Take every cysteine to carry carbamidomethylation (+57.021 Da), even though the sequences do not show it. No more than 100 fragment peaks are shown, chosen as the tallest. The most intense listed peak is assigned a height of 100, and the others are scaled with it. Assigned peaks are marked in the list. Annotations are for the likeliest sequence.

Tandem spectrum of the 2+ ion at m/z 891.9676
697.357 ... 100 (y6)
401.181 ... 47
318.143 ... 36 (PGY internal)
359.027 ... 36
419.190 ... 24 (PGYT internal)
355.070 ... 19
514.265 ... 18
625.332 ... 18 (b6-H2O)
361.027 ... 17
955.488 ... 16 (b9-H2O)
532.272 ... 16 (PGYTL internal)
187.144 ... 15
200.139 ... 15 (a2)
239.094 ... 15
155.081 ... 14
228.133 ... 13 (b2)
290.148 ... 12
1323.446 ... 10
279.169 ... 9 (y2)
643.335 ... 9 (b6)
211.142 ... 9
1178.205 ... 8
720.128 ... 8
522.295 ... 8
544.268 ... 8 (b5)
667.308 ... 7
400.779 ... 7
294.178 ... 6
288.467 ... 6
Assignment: NLSQTVTQTIPGYTLF 90%
Modified residues: none | Error: +0.4 ppm | Termini: one end was not made by the enzyme | Order not fixed by the main ion series: N1-L2, S3-T5, T7-I10, P11-T14, L15-F16

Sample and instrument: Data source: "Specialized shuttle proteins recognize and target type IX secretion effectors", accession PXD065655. Source species: Flavobacterium johnsoniae. Sample conditions: strain: CJ1827 (streptomycin-resistant derivative of ATCC 17061); material: cell lysate; medium: Casitone Yeast Extract (CYE); extract: anti-GFP co-immunoprecipitation after DSSO cross-linking. Proteolysis was carried out with trypsin. The peptides were measured on Q Exactive Plus. Fragment m/z values are singly charged equivalents where a charge could be assigned, and as recorded otherwise.